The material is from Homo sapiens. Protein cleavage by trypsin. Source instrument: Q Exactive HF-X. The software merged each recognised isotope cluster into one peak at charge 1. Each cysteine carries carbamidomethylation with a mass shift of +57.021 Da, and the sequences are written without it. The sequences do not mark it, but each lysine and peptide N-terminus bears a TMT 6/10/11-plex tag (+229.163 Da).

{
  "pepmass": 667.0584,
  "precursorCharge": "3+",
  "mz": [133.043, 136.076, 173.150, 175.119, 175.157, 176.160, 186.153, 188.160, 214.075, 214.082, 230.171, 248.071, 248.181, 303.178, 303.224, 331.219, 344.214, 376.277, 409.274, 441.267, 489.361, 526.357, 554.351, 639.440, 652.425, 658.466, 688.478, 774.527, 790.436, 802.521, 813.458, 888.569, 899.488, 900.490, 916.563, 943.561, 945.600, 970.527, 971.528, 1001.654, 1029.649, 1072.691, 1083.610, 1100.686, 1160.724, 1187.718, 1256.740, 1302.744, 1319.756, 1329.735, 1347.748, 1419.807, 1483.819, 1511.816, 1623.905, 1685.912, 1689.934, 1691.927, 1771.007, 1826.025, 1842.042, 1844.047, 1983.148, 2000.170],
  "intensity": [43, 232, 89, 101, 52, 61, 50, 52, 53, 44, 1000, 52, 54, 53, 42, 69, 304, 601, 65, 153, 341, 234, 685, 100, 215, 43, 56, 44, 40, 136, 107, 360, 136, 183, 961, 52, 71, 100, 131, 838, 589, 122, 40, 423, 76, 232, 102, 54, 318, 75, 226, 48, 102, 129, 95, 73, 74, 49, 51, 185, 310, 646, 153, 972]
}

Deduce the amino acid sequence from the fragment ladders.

Neutral precursor mass: 1998.153 Da, from m/z 667.0584 at charge 3+.

With water plus a proton (19.018) as the starting point, the y ladder from the C-terminus reads:
y1 376.277: +357.259 = K(+229.16)
y2 489.361: +113.084 = L/I
y3 652.425: +163.064 = Y
y5 899.488: +247.063 = a gap (could be C(+57.02) + S, in either order)
y6 970.527: +71.039 = A
y7 1083.610: +113.083 = L/I
From the last y ion to the whole peptide (MH+): 915.55 = a gap that this step does not resolve

b ions in order from the N-terminus, measured from a proton (1.007):
b1 331.219: +330.212 = T with the terminal +229.16
b2 688.478: +357.259 = K(+229.16)
b3 802.521: +114.043 = N
b4 916.563: +114.042 = N
b5 1029.649: +113.086 = L/I
b6 1100.686: +71.037 = A
b7 1187.718: +87.032 = S
b8 1347.748: +160.030 = C(+57.02)
b10 1623.905: +276.157 = a gap (could be L/I + Y, in either order)
Between the last b ion and the whole peptide (MH+ - H2O): 357.25 = K(+229.16)

Answer: the peptide is TKNNLASCYLK, with calculated mass 1998.154 Da. The ladders do not distinguish L from I.

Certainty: secure
Fragment matches:
ion	m/z
imm C(cam)	133.043
imm Y	136.076
intact tag	230.171
a1	303.224
b1	331.219
y1	376.277
y2	489.361
y3	652.425
b2	688.478
a3	774.527
b3	802.521
a4	888.569
y5	899.488
b4	916.563
y6	970.527
a5	1001.654
b5	1029.649
a6	1072.691
y7	1083.610
b6	1100.686
b7	1187.718
a8	1319.756
b8-H2O	1329.735
b8	1347.748
b10	1623.905